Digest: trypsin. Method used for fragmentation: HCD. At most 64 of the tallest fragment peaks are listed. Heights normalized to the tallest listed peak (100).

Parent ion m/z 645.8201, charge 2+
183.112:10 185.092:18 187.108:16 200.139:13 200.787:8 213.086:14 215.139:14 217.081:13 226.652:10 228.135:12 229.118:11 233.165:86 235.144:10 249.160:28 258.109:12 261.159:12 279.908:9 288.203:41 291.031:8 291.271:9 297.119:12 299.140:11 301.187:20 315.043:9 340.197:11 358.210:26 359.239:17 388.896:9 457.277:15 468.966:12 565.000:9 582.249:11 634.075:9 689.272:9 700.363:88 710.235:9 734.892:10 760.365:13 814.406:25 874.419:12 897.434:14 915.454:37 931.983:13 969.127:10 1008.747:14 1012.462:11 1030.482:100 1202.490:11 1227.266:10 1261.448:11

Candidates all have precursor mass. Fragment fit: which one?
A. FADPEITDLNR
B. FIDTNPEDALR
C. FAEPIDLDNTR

B fits best.

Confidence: 0.99
Matched peaks:
* 217.08 = internal DT
* 229.12 = internal ID
* 233.17 = a2
* 261.16 = b2
* 288.20 = y2
* 359.24 = y3
* 700.36 = y6
* 814.41 = y7
* 915.45 = y8
* 1012.46 = y9-H2O
* 1030.48 = y9
Probably co-isolated: GGLYIPDTGKEKPM(+15.99)YGEVVAVGPGK [z=4] - b3 228.14, y3 301.19, y4 358.21, y5 457.28